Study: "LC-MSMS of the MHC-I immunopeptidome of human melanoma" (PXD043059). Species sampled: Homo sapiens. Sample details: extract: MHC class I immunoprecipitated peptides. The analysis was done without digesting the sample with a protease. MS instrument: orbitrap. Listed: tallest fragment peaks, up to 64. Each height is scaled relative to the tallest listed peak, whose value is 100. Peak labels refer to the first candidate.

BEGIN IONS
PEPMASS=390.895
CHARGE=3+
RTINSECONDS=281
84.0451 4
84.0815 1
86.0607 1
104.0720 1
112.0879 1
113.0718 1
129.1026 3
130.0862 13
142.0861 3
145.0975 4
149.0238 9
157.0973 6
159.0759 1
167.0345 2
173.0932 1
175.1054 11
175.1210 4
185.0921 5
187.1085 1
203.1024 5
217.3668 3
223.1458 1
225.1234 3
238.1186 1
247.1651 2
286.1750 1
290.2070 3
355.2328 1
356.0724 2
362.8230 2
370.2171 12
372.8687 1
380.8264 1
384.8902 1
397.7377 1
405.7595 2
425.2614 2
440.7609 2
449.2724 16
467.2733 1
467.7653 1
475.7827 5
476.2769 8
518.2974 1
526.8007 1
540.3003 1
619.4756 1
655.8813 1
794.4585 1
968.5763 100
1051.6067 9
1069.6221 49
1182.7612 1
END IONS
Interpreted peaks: {"175.1210": "y1 +R", "425.2614": "y3 +HL", "355.2328": "y5^2 +KR", "405.7595": "y6^2 +T", "449.2724": "y7^2 +S", "968.5763": "y8 +A", "1069.6221": "y9 +T", "203.1024": "b2 +TT", "440.7609": "y7-NH3^2", "475.7827": "y8-H2O^2", "476.2769": "y8-NH3^2", "1051.6067": "y9-H2O", "526.8007": "y9-NH3^2", "185.0921": "b2-H2O", "175.1054": "a2", "384.8902": "parent-H2O^3", "145.0975": "int TA-CO", "159.0759": "int AS", "173.0932": "int TA", "84.0815": "K-NH3 immonium", "112.0879": "R-NH3 immonium"}
Rank 1: TTASTKRHLR [99%]
Elemental formula: C48H87N19O15
Share of listed intensity explained: 73%
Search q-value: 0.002
Source protein: Proliferation marker protein Ki-67 (MKI67, P46013)
Order taken from the database: K6-R7, H8-L9